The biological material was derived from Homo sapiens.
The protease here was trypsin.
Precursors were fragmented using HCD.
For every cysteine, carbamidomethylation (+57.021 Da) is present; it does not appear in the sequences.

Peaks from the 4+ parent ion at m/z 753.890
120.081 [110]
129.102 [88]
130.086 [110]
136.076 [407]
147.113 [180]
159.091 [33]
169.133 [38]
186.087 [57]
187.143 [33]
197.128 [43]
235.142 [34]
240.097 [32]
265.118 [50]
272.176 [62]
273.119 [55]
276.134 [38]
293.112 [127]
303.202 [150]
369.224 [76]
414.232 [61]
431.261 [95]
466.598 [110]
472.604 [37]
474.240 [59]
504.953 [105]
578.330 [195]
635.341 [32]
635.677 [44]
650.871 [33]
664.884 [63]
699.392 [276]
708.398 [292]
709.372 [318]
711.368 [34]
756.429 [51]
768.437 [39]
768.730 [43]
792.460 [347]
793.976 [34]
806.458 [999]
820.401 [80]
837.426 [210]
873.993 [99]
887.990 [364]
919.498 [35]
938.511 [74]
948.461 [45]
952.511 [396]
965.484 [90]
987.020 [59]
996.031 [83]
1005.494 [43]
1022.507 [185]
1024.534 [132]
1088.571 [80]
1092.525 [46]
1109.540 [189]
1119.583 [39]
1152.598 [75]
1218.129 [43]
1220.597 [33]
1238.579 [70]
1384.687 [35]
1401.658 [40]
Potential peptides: {"VFRVRLGHYSLSPVYESGQQMFQGVK": "secure"}
Mods: none
Backbone bonds with an ion: 14 of 25
Taxon: Homo sapiens
Precursor neutral mass: 3011.531 Da
Peaks accounted for:
m/z 806.46: b14++
m/z 136.08: Imm-Y
m/z 952.51: b16++
m/z 887.99: b15++
m/z 709.37: y6
m/z 708.40: b12++
m/z 699.39: b12-H2O++
m/z 837.43: y7
m/z 578.33: y5
m/z 1109.54: y10
m/z 1022.51: y9
m/z 147.11: y1
m/z 303.20: y3
m/z 1024.53: b18++
m/z 293.11: internal-YE
m/z 120.08: Imm-F
m/z 130.09: y1-NH3
m/z 504.95: b13+++
m/z 431.26: y4
m/z 965.48: y8
m/z 129.10: y1-H2O
m/z 996.03: b17++
m/z 820.40: y7-NH3
m/z 1088.57: b19++
m/z 1152.60: b20++
m/z 1238.58: y11
m/z 664.88: b11++
m/z 414.23: y4-NH3
m/z 987.02: b17-H2O++
m/z 186.09: internal-GQ
m/z 273.12: internal-SGQ
m/z 265.12: internal-YE-CO
m/z 1092.53: y10-NH3
m/z 948.46: y8-NH3
m/z 635.68: b16+++ 13C
m/z 1218.13: b21++
m/z 197.13: internal-PV
m/z 768.73: b20+++
m/z 1005.49: y9-NH3
m/z 1401.66: y12
m/z 276.13: internal-FQ
m/z 169.13: internal-PV-CO
m/z 472.60: b12+++
m/z 635.34: b16+++